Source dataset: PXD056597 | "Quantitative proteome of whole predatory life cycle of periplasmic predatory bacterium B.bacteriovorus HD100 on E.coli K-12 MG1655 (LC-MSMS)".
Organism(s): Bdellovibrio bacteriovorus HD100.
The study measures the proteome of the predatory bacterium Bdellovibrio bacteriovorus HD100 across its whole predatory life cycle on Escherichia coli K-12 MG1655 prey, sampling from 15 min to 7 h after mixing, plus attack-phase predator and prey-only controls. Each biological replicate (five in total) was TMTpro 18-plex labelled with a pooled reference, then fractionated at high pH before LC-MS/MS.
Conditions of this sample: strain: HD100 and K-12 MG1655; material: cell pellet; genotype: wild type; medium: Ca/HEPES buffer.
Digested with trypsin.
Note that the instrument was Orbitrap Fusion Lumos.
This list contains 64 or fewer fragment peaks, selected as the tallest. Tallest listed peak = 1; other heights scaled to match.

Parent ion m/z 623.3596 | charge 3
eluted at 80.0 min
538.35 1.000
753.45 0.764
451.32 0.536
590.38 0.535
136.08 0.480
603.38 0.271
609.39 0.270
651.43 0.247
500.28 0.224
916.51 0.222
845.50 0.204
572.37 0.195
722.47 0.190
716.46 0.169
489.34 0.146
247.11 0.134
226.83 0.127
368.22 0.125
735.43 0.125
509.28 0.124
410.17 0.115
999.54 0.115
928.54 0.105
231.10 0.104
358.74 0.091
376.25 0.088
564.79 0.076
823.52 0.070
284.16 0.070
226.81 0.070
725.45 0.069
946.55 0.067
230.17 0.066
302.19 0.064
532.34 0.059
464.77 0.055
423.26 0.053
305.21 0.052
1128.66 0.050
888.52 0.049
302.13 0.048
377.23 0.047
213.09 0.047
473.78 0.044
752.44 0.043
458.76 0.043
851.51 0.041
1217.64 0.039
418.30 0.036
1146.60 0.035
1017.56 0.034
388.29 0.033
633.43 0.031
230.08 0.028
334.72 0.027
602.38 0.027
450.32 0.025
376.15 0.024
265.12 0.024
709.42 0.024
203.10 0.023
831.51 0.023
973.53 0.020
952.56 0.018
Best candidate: (+304.21)-ALTYYTEALSK(+304.21) (very strong)
Mods: a TMTpro tag on the N-terminus and a TMTpro tag on K11; Precursor error: -1.0 ppm; Share of listed intensity explained: 64%; Backbone bonds with an ion: 10 of 10; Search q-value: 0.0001; Taxon: Bdellovibrio bacteriovorus; Precursor neutral mass: 1867.057 Da
Identified fragments:
136.08 → immonium Y
203.10 → TE-CO internal
213.09 → TE-H2O internal
231.10 → TE internal
247.11 → TY-H2O internal
265.12 → TY internal
302.13 → TEA internal
305.21 → intact tag
376.25 → b1
451.32 → y1
489.34 → b2
538.35 → y2
572.37 → b3-H2O
590.38 → b3
633.43 → y3-H2O
651.43 → y3
722.47 → y4
725.45 → a4
735.43 → b4-H2O
753.45 → b4
851.51 → y5
888.52 → a5
916.51 → b5
952.56 → y6
999.54 → b6-H2O
1017.56 → b6
1146.60 → b7
1217.64 → b8
Looks chimeric with: (+304.21)-INALETVTIASK(+304.21)/3 at m/z 623.38, with b2 532.34, b3 603.38, y3 609.39, b4 716.46, y5 823.52, b5 845.50, b6 946.55